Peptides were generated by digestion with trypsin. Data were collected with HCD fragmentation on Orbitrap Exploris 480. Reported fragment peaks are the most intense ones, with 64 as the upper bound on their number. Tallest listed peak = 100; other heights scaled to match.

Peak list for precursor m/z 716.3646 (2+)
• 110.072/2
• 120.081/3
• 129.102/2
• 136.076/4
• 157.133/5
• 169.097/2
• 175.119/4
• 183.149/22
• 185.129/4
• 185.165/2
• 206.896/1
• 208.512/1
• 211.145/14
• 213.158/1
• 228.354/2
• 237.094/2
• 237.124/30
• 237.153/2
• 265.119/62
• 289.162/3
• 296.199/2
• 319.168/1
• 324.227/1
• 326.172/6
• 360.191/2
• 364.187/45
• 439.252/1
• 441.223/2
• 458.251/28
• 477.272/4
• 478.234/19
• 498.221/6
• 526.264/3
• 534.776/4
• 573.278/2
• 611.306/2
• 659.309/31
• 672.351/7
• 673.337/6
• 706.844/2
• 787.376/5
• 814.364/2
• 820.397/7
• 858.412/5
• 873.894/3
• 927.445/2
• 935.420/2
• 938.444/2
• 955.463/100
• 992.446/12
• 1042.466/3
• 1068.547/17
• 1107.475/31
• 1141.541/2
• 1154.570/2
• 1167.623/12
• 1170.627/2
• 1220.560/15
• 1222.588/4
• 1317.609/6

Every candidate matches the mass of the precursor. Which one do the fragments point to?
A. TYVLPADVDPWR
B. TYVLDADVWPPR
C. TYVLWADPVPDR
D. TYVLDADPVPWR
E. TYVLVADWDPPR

Choice A (TYVLPADVDPWR). In terms of matched b and y ions, the counts are 14 for A, 9 for B, 9 for C, 10 for D and 9 for E.

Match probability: 90%
Peak identities:
ion	m/z
y1	175.119
y3	458.251
y4	573.278
y5	672.351
y6	787.376
y7	858.412
y8	955.463
y8++	478.234
y9	1068.547
y9++	534.776
y10	1167.623
b2	265.119
b3	364.187
b4	477.272
y3-NH3	441.223
y8-NH3	938.444
y9-NH3++	526.264
a2	237.124
internal PA	169.097
internal LP-CO	183.149
internal VL-CO	185.165
internal LP	211.145
internal VL	213.158
internal PADVD	498.221
immonium Y	136.076